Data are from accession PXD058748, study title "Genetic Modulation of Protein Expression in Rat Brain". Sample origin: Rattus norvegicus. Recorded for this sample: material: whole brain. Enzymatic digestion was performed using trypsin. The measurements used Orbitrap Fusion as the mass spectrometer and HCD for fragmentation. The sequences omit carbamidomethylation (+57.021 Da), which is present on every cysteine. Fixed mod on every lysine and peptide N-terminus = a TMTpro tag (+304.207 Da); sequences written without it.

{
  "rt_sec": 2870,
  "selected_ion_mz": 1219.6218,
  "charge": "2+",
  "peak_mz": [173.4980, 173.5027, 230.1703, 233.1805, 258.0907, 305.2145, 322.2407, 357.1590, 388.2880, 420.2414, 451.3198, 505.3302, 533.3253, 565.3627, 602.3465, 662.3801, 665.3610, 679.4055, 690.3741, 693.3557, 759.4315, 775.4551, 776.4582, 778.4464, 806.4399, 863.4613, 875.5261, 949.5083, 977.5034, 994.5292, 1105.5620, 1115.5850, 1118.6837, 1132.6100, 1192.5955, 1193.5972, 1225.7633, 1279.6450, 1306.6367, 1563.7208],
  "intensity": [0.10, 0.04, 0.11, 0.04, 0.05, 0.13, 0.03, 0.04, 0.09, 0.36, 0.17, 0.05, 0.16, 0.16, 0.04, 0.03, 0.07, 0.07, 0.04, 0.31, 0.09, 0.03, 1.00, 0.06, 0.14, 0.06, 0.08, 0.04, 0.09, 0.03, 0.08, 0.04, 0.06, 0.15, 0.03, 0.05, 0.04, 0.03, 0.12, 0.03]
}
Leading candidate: DICIGNQSNPCVPNNK (prob. 99%)
PTMs: only the fixed ones
Chemical formula: C89[13C]14H170N26[15N]4O33S2
Mass error: -2.0 ppm
Explained intensity: 85%
Backbone bonds with an ion: 14 of 15
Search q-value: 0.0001
Protein's organism: Rattus norvegicus
Order not shown by the fragments: P10-C11
Marked peaks: 258.09 int. PC, 305.21 intact tag, 357.16 int. PCV, 420.24 b_1, 451.32 y_1, 505.33 a_2, 533.33 b_2, 565.36 y_2, 662.38 y_3-NH3, 665.36 a_3, 679.41 y_3, 693.36 b_3, 759.43 y_4-NH3, 776.46 y_4, 778.45 a_4, 806.44 b_4, 863.46 b_5, 875.53 y_5, 949.51 a_6, 977.50 b_6, 1105.56 b_7, 1115.59 y_7-NH3, 1132.61 y_7, 1192.60 b_8, 1193.60 b_8 iso1, 1306.64 b_9, 1563.72 b_11